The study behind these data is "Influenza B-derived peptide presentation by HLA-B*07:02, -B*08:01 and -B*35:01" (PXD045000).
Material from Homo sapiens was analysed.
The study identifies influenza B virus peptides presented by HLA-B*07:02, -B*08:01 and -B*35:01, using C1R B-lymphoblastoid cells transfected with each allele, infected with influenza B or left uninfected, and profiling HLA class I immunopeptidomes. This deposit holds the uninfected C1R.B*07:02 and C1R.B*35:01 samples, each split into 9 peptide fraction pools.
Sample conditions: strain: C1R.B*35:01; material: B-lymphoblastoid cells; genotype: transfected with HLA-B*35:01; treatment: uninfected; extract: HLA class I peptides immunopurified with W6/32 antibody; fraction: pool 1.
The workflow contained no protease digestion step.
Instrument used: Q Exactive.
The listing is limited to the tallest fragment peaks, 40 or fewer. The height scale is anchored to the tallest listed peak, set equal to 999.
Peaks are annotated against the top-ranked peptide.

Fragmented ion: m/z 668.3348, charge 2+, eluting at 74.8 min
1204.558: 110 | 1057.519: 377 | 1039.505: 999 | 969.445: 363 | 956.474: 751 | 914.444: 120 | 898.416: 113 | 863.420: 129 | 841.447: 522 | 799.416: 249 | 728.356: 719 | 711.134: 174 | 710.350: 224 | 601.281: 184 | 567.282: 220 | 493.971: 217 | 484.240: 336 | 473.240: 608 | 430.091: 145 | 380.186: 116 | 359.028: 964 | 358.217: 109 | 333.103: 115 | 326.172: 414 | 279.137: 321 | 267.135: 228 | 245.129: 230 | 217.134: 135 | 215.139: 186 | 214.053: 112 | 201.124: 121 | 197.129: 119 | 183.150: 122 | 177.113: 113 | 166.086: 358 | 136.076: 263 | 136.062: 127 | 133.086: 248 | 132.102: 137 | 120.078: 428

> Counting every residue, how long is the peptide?
Length: 12 residues.

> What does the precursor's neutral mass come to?
1334.655 Da. Working: subtract the proton mass 1.00728 from the m/z, then multiply by 2.

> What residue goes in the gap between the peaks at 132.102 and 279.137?
The separation is 147.035, consistent with methionine (M) with oxidation at residue mass 147.035.

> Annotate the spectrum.
132.102 is y1 +L, 279.137 is y2 +M(ox), 380.186 is y3 +T, 863.420 is y8, 245.129 is b2 +FP, 358.217 is b3 +I, 473.240 is b4 +D, 728.356 is b7 +PGT, 841.447 is b8 +L, 956.474 is b9 +D, 1057.519 is b10 +T, 1204.558 is b11 +M(ox), 215.139 is y2-CH4SO, 799.416 is y8-CH4SO, 914.444 is y9-CH4SO, 710.350 is b7-H2O, 1039.505 is b10-H2O, 217.134 is a2, 326.172 is internal-PID, 484.240 is internal-PGTLD

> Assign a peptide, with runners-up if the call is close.
FPIDPGTLDTM(ox)L - 0.95

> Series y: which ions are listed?
y1, y2, y3 and y8.

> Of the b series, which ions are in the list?
b2, b3, b4, b7, b8, b9, b10 and b11.

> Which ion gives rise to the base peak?
Identity of m/z 1039.505: b10-H2O - the first 10 residues (FPIDPGTLDT), charge 1+ after loss of water.

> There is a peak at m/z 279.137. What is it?
The ion y2 gives the peak at m/z 279.137; it corresponds to the last 2 residues (ML), charge 1+.